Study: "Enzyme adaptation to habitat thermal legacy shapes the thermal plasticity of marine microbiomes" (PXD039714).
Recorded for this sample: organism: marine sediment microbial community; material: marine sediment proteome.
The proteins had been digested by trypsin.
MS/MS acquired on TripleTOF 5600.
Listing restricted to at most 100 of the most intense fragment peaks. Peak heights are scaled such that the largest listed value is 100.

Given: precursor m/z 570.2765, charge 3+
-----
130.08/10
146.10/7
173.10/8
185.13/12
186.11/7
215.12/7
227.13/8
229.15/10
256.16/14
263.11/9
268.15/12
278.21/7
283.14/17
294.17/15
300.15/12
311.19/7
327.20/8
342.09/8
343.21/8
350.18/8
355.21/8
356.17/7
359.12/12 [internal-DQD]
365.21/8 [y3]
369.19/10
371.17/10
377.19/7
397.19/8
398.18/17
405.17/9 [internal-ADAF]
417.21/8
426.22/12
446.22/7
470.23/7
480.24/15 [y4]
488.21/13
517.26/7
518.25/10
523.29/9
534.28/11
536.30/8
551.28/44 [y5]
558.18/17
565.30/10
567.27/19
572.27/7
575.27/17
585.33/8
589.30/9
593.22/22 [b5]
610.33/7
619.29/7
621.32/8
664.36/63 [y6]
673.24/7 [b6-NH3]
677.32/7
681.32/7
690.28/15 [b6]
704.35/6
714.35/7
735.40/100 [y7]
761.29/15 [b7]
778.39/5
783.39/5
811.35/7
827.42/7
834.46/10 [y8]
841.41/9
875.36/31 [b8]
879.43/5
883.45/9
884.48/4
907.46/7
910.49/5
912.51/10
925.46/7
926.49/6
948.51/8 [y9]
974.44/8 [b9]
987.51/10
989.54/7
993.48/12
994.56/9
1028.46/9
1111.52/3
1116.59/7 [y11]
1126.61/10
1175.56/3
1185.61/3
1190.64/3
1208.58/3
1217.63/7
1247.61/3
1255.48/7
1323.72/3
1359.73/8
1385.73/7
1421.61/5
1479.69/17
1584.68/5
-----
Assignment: SFDQDPANVALADAFK, secure, 99%
Modified residues: none | Elemental formula: C76H113N19O26 | Theoretical neutral mass: 1707.8104 Da | Cleavages seen: 9 of 15 | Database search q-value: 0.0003 | Precursor neutral mass: 1707.808 Da | Residues whose order the peaks leave open: S1-D5, A14-K16